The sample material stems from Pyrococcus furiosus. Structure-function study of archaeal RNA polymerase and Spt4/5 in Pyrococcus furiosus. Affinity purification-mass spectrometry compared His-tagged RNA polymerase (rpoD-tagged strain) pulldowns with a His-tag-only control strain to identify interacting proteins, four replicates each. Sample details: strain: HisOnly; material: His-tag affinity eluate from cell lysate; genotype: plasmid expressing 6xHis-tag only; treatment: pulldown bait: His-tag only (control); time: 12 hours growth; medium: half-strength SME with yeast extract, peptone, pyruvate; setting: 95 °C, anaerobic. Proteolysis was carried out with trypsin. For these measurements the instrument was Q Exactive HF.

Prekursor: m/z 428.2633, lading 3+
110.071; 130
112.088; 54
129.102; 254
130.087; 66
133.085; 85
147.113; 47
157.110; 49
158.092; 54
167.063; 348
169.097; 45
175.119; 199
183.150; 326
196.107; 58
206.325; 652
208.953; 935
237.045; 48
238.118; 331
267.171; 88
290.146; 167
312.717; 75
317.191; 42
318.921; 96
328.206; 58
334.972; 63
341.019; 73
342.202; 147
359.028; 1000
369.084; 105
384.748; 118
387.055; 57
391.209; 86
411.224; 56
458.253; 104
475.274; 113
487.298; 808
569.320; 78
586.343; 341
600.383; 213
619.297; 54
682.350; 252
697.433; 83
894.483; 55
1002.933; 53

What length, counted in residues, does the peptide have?
12 residues.

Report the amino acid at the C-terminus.
Arginine (R).

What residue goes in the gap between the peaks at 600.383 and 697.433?
The distance between the peaks is 97.050, which fits the residue mass of proline (P), 97.053.

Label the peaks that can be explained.
| m/z | ion |
|---|---|
| 487.298 | y5 |
| 586.343 | b5 |
| 600.383 | y6 |
| 175.119 | y1 |
| 342.202 | b6 2+ |
| 458.253 | b4 |
| 697.433 | y7 |
| 569.320 | b5-NH3 |
| 112.088 | imm R-NH3 |
| 158.092 | y1-NH3 |
| 317.191 | y3 |

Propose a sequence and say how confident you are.
RPFGKPIGLAAR
Assignment confidence: 0.99
Competing matches: none in contention

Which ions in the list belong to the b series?
b4, b5 and b6.

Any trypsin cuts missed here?
No missed sites.